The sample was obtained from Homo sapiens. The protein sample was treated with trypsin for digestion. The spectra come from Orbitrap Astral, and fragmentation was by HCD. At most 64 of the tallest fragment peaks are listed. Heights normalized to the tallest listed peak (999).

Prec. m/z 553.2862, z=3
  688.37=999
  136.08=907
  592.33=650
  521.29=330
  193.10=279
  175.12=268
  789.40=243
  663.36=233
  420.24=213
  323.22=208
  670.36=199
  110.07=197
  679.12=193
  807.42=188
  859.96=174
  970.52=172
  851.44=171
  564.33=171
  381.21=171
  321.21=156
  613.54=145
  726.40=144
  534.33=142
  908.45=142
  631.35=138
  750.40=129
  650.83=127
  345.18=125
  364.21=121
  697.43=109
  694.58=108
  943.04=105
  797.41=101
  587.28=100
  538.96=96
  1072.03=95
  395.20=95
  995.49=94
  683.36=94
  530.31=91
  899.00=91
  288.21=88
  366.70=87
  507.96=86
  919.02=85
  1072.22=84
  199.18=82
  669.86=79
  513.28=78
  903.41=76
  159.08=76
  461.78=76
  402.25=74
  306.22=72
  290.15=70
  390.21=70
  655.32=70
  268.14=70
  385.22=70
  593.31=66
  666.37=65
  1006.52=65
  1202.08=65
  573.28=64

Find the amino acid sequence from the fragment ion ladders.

Converting the precursor at m/z 553.2862 (3+) to neutral mass gives 1656.837 Da.

The y-ion series, read from the C-terminus, with a start of 19.018 (water plus a proton):
y1 175.12: +156.10 = R
y2 288.21: +113.09 = L/I
y3 402.25: +114.04 = N
y4 530.31: +128.06 = Q
y5 631.35: +101.04 = T
y6 688.37: +57.02 = G
y7 851.44: +163.07 = Y
y8 908.45: +57.01 = G
y9 995.49: +87.04 = S
Subtracting the last y ion from MH+: 662.35 = an unread stretch

The b-ion series, read from the N-terminus, with a start of 1.007 (one proton):
b1 420.24: +419.23 = D with the terminal +304.21
b2 521.29: +101.05 = T
b3 592.33: +71.04 = A
b4 663.36: +71.03 = A
b5 750.40: +87.04 = S
b6 807.42: +57.02 = G

It matches [+304.2071]-DTAASGYGTQNIR, which is 1656.839 Da by calculation. Telling L from I takes more than these masses.

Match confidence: 99%
Assigned peaks:
- immonium Y, 136.08
- internal-AS, 159.08
- y1, 175.12
- y2, 288.21
- y3-NH3, 385.22
- y3, 402.25
- b1, 420.24
- y4-NH3, 513.28
- b2, 521.29
- y4, 530.31
- a3, 564.33
- b3, 592.33
- y5, 631.35
- b4, 663.36
- y6-H2O, 670.36
- y6, 688.37
- b5, 750.40
- b6-H2O, 789.40
- b6, 807.42
- y7, 851.44
- y8, 908.45
- y9, 995.49